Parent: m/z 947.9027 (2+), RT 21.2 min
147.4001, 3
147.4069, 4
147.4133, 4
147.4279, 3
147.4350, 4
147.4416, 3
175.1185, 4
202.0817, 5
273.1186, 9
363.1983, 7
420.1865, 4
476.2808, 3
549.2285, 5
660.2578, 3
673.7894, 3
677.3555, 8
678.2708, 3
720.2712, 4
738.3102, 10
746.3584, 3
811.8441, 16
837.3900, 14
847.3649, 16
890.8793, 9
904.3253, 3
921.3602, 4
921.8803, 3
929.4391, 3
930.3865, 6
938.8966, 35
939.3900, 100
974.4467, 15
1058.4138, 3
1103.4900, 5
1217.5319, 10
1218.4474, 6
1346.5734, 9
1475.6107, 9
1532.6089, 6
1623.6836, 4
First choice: NSAFEENEHC[Carbamidomethyl]SNLSTR
Posterior probability: 0.99
PTMs: carbamidomethylation on C10; Molecular formula: C75H115N25O31S; Calculated monoisotopic mass: 1893.7912 Da; Mass error: -0.2 ppm; Explained intensity: 88%
Assigned peaks: y1 175.1185 | b2 202.0817 | b3 273.1186 | y3 363.1983 | b4 420.1865 | y4 476.2808 | b5 549.2285 | b6-18 660.2578 | y11^2 673.7894 | y6 677.3555 | b6 678.2708 | y12^2 738.3102 | y13^2 811.8441 | y7 837.3900 | y14^2 847.3649 | y15^2 890.8793 | b8-17 904.3253 | b8 921.3602 | precursor-18^2 938.8966 | precursor-17^2 939.3900 | y8 974.4467 | b9 1058.4138 | y9 1103.4900 | y10 1217.5319 | b10 1218.4474 | y11 1346.5734 | y12 1475.6107 | b13 1532.6089

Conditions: Recorded for this sample: run type: standard. Peptide fragmentation: HCD. Sample: chemically synthesised peptides.